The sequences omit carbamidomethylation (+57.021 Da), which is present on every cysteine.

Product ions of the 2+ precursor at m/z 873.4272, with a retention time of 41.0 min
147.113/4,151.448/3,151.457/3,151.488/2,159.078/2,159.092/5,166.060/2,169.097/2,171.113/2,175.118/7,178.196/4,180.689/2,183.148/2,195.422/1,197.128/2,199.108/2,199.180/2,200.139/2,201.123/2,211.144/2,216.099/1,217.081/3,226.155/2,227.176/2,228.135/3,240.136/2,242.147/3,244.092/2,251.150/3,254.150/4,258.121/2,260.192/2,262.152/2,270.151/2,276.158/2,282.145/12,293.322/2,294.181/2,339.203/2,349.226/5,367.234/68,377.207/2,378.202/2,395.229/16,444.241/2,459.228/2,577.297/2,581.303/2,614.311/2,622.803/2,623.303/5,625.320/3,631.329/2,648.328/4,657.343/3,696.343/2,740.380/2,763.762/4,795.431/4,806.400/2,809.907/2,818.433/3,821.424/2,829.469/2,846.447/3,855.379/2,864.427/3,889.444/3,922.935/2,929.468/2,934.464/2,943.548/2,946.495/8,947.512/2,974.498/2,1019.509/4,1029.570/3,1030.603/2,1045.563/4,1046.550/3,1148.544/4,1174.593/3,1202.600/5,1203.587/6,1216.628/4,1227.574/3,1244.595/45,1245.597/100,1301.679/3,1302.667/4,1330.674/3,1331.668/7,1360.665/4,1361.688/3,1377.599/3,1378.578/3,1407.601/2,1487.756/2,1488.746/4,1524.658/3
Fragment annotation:
| m/z | ion |
|---|---|
| 175.118 | y1 |
| 262.152 | y2 |
| 577.297 | y5 |
| 648.328 | y6 |
| 818.433 | y8 |
| 946.495 | y9 |
| 1045.563 | y10 |
| 1174.593 | y11 |
| 1360.665 | y13 |
| 1488.746 | y14 |
| 258.121 | b2 |
| 929.468 | y9-NH3 |
| 614.311 | y12-H2O++ |
| 864.427 | precursor-H2O++ |
| 159.092 | immonium W |
Ranking: {"AWQDAEVQAVASVESR": "90%"}
Mods: none
Formula: C74H116N22O27
Calculated mass: 1744.8380 Da
Error: +1.0 ppm
Explained intensity: 11%
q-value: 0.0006
Protein match: G protein-regulated inducer of neurite outgrowth 3 (GPRIN3, Q6ZVF9)
Precursor neutral mass: 1744.840 Da
Order not fixed by the main ion series: A1-W2, D4-A5, A9-V10, S12-E14

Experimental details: Sample organism: Homo sapiens. Conditions of this sample: strain: HEK-293T; material: cells; genotype: Flag empty vector; treatment: anti-Flag immunoprecipitation; time: 48 h after transfection; extract: Flag M2-agarose pull-down, SDS-PAGE. Protease: trypsin. The instrument was Orbitrap Fusion Lumos, and the fragmentation method was HCD.